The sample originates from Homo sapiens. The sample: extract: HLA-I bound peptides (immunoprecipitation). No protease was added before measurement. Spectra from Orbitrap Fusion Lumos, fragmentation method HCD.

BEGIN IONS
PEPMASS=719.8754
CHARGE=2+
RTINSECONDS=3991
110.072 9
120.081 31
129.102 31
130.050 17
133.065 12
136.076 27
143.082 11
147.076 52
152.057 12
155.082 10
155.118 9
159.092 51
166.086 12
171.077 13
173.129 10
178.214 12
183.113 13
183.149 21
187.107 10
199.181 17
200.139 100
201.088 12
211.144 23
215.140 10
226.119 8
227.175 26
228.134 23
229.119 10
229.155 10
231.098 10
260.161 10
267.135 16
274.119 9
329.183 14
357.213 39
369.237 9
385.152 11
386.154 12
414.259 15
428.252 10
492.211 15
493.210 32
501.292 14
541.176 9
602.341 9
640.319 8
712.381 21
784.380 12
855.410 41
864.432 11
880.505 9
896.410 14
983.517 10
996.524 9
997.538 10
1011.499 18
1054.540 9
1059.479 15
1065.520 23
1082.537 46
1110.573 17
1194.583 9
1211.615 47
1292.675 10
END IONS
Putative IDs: {"NITNNGIHFAPLQ": 0.99}
Mods: none | Formula: C64H99N19O19 | Mass error: -0.1 ppm | Share of listed intensity explained: 49% | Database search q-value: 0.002 | Organism: Homo sapiens | Residues whose order the peaks leave open: N1-I2, N5-I7
Fragment ions: 147.076 (y(1)); 260.161 (y(2)); 357.213 (y(3)); 428.252 (y(4)); 712.381 (y(6)); 996.524 (y(9)); 1110.573 (y(10)); 1211.615 (y(11)); 228.134 (b(2)); 329.183 (b(3)); 864.432 (b(8)); 1011.499 (b(9)); 1082.537 (b(10)); 1292.675 (b(12)); 130.050 (y(1)-NH3); 1194.583 (y(11)-NH3); 1065.520 (b(10)-NH3); 200.139 (a(2)); 1054.540 (a(10)); 183.149 (PL-CO internal); 211.144 (PL internal); 215.140 (IT internal); 110.072 (H immonium); 120.081 (F immonium)